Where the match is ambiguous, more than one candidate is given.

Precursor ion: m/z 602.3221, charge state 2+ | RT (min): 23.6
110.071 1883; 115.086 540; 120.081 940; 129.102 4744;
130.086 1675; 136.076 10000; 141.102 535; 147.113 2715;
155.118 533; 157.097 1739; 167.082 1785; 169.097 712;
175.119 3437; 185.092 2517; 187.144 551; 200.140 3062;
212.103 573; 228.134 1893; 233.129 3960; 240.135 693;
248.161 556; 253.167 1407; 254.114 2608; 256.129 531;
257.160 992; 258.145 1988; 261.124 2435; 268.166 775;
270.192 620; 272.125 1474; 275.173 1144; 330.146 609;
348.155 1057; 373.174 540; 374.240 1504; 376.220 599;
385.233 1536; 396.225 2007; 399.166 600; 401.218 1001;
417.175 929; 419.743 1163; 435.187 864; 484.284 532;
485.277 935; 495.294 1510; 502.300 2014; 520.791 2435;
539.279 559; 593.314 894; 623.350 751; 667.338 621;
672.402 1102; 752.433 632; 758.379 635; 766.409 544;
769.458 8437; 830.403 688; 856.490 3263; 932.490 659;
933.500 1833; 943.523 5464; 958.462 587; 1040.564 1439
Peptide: YPSSPAVQVQK (0.99)
Modifications: none; Calculated mass: 1202.6295 Da; Intensity explained: 80%; Cleavages seen: 9 of 10; Observed mass: 1202.630 Da
Explained peaks: 129.102 is y1-18, 130.086 is y1-17, 136.076 is imm(Y), 141.102 is int PA-28, 147.113 is y1, 157.097 is int PS-28, 167.082 is int PS-18, 169.097 is int PA, 185.092 is int PS, 200.140 is int VQ-28, 228.134 is int VQ, 233.129 is a2, 254.114 is int PSS-18, 256.129 is int SPA, 257.160 is y2-18, 258.145 is y2-17, 261.124 is b2, 268.166 is int PAV, 272.125 is int PSS, 275.173 is y2, 330.146 is b3-18, 348.155 is b3, 374.240 is y3, 385.233 is y7^2+, 396.225 is int PAVQ, 417.175 is b4-18, 419.743 is y8-18^2+, 435.187 is b4, 485.277 is y4-17, 495.294 is int PAVQV, 502.300 is y4, 520.791 is y10^2+, 593.314 is precursor-18^2+, 623.350 is int PAVQVQ, 672.402 is y6, 752.433 is y7-17, 769.458 is y7, 830.403 is b8, 856.490 is y8, 943.523 is y9

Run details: The sample was digested using trypsin. Spectra were acquired by HCD fragmentation.